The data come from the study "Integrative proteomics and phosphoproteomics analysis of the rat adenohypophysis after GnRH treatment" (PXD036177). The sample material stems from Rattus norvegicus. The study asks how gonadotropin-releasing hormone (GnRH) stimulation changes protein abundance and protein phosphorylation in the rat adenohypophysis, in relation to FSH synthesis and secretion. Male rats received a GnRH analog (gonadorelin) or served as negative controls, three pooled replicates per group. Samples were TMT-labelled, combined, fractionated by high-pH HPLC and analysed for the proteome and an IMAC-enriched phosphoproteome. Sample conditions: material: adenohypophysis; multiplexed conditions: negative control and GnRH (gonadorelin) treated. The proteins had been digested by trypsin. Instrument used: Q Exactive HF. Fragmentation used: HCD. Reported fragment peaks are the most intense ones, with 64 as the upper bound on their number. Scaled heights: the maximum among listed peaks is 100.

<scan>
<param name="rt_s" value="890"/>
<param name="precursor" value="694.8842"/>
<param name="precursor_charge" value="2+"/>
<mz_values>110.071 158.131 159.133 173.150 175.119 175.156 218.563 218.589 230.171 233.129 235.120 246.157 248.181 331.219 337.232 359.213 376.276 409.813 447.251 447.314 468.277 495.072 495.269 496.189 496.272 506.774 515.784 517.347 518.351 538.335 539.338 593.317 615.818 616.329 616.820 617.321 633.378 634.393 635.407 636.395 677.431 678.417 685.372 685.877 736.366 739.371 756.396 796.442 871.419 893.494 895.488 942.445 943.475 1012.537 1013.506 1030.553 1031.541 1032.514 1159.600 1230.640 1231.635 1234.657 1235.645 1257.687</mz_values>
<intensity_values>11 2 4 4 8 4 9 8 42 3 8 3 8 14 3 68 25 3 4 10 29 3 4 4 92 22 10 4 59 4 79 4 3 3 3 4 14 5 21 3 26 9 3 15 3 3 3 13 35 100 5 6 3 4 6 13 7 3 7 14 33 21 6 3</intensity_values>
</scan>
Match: (tmt)-EHPYDAAK(tmt) (near certain)
Modifications: a TMT 6/10/11-plex tag on the N-terminus and a TMT 6/10/11-plex tag on K8 | Formula: C57[13C]8H99N13[15N]2O18 | Error: +2.7 ppm | Intensity explained: 63% | Cleavages seen: 7 of 7 | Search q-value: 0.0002 | Precursor neutral mass: 1387.754 Da
Annotated peaks:
H immonium 110.071
intact tag 230.171
internal-HP 235.120
a1+ 331.219
b1+ 359.213
y1+ 376.276
y6++ 447.251
y2+ 447.314
a2+ 468.277
b2+ 496.272
y7-H2O++ 506.774
y7++ 515.784
y3+ 518.351
y4+ 633.378
parent-H2O++ 685.877
b4+ 756.396
y5+ 796.442
b5+ 871.419
y6+ 893.494
b6+ 942.445
y7-H2O+ 1012.537
y7+ 1030.553